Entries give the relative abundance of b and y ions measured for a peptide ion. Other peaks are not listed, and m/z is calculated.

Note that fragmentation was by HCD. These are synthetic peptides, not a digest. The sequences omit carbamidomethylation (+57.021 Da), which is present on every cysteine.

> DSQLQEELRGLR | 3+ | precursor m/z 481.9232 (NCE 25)
'557.322': 100 <y9++>, '500.780': 54 <y8++>, '621.352': 46 <y10++>, '436.751': 21 <y7++>, '203.066': 9 <b2>, '331.125': 6 <b3>, '372.230': 5 <y6++>, '307.708': 4 <y5++>,
'444.209': 3 <b4>, '664.868': 2 <y11++>, '175.119': 2 <y1>, '251.166': 1 <y4++>

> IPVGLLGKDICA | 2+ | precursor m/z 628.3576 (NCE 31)
'946.503': 100 <y9>, '571.816': 91 <y11++>, '250.086': 61 <y2>, '776.397': 52 <y7>, '1045.571': 51 <y10>, '663.313': 48 <y6>, '211.144': 46 <b2>, '893.545': 43 <b9>,
'367.234': 35 <b4>, '480.318': 31 <b5>, '1006.630': 25 <b10>, '1142.624': 17 <y11>, '889.481': 16 <y8>, '310.213': 14 <b3>, '606.292': 12 <y5>, '593.402': 11 <b6>,
'583.834': 8 <b11++>, '363.170': 4 <y3>

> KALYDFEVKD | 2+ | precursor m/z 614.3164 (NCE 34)
'262.140': 100 <y2>, '867.425': 48 <b7>, '361.208': 33 <y3>, '966.493': 32 <b8>, '591.314': 24 <b5>, '915.409': 23 <y7>, '1028.494': 23 <y8>, '1099.531': 22 <y9>,
'313.223': 19 <b3>, '738.382': 17 <b6>, '200.139': 16 <b2>, '637.319': 16 <y5>, '476.287': 13 <b4>, '752.346': 13 <y6>, '490.251': 8 <y4>, '134.045': 2 <y1>

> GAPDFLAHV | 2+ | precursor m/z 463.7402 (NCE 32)
'399.711': 100 <y7++>, '255.145': 86 <y2>, '701.362': 81 <y6>, '586.335': 52 <y5>, '326.182': 34 <y3>, '798.414': 23 <y7>, '129.066': 16 <b2>, '439.266': 15 <y4>,
'118.086': 12 <y1>

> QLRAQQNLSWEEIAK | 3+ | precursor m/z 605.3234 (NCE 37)
'147.113': 100 <y1>, '862.430': 97 <y7>, '839.448': 68 <b7>, '775.398': 59 <y6>, '218.150': 56 <y2>, '589.319': 54 <y5>, '597.347': 48 <b5>, '331.234': 32 <y3>,
'242.150': 18 <b2>, '469.288': 12 <b4>, '460.277': 12 <y4>, '975.515': 10 <y8>

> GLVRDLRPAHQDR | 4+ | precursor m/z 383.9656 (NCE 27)
'331.518': 100 <y8+++>, '541.309': 43 <b5>, '418.204': 14 <y3>, '489.796': 8 <b9++>, '454.916': 7 <y11+++>, '558.325': 4 <b10++>, '290.146': 3 <y2>, '175.119': 3 <y1>,
'372.553': 2 <b10+++>, '362.180': 2 <y6++>, '278.135': 2 <y4++>, '426.282': 1 <b4>, '496.773': 1 <y8++>, '209.606': 1 <y3++>, '554.286': 1 <y9++>, '440.231': 1 <y7++>,
'555.263': 1 <y4>, '405.751': 1 <b7++>, '171.113': 1 <b2>, '421.894': 1 <y10+++>, '415.239': 1 <b11+++>, '492.611': 1 <y12+++>, '453.581': 1 <b12+++>, '369.860': 1 <y9+++>,
'723.353': 1 <y6>, '293.823': 1 <y7+++>, '626.300': 1 <y5>

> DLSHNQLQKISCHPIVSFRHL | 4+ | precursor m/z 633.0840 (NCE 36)
'633.332': 100 <y10++>, '758.431': 86 <y6>, '659.362': 49 <y5>, '968.568': 46 <y8>, '695.311': 30 <b6>, '484.787': 26 <y8++>, '229.118': 22 <b2>, '132.102': 20 <y1>,
'269.161': 18 <y2>, '733.390': 16 <y12++>, '781.381': 16 <b13++>, '871.515': 15 <y7>, '624.325': 15 <b16+++>, '797.438': 15 <y13++>, '676.848': 14 <y11++>, '808.395': 13 <b7>,
'767.739': 12 <y19+++>, '653.335': 11 <b17+++>, '567.252': 10 <b5>, '553.317': 8 <y9++>, '693.042': 8 <y17+++>, '738.729': 7 <y18+++>, '348.159': 7 <b6++>, '936.453': 6 <b8>,
'521.256': 6 <b13+++>, '861.467': 5 <y14++>, '453.209': 5 <b4>, '754.392': 5 <b19+++>, '532.778': 3 <b9++>

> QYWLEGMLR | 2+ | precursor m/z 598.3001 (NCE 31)
'904.471': 100 <y7>, '605.308': 76 <y5>, '718.392': 69 <y6>, '476.265': 56 <y4>, '175.119': 16 <y1>, '292.129': 12 <b2>, '478.208': 9 <b3>, '1067.534': 9 <y8>,
'288.203': 8 <y2>, '419.243': 3 <y3>, '452.739': 2 <y7++>

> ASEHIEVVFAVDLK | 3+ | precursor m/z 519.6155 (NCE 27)
'692.398': 100 <y6>, '766.373': 91 <b7>, '545.329': 52 <y5>, '667.305': 37 <b6>, '865.441': 36 <b8>, '260.197': 29 <y2>, '474.292': 23 <y4>, '346.703': 16 <y6++>,
'147.113': 15 <y1>, '791.466': 15 <y7>, '375.224': 10 <y3>, '383.690': 9 <b7++>, '538.262': 8 <b5>, '743.401': 3 <y13++>, '1012.510': 2 <b9>, '273.168': 2 <y5++>,
'396.237': 2 <y7++>, '334.156': 2 <b6++>, '159.076': 2 <b2>, '425.178': 2 <b4>

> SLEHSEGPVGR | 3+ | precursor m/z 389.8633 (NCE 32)
'701.358': 100 <y7>, '331.209': 80 <y3>, '485.283': 78 <y5>, '232.140': 65 <y2>, '428.262': 49 <y4>, '214.634': 41 <y4++>, '419.712': 34 <y8++>, '614.326': 28 <y6>,
'175.119': 26 <y1>, '740.321': 15 <b7>, '467.225': 14 <b4>, '201.123': 12 <b2>, '484.233': 7 <y9++>, '838.417': 6 <y8>, '554.257': 5 <b5>

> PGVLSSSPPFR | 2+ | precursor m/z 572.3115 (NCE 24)
'777.389': 100 <y7>, '254.150': 71 <b3>, '890.473': 66 <y8>, '690.357': 46 <y6>, '516.293': 43 <y4>, '367.234': 37 <b4>, '155.081': 27 <b2>, '603.325': 24 <y5>,
'1046.563': 16 <y10>, '454.266': 16 <b5>, '628.330': 13 <b7>, '989.541': 12 <y9>, '541.298': 6 <b6>, '419.240': 6 <y3>, '175.119': 3 <y1>, '969.504': 1 <b10>,
'495.274': 1 <y9++>, '725.383': 1 <b8>, '445.740': 1 <y8++>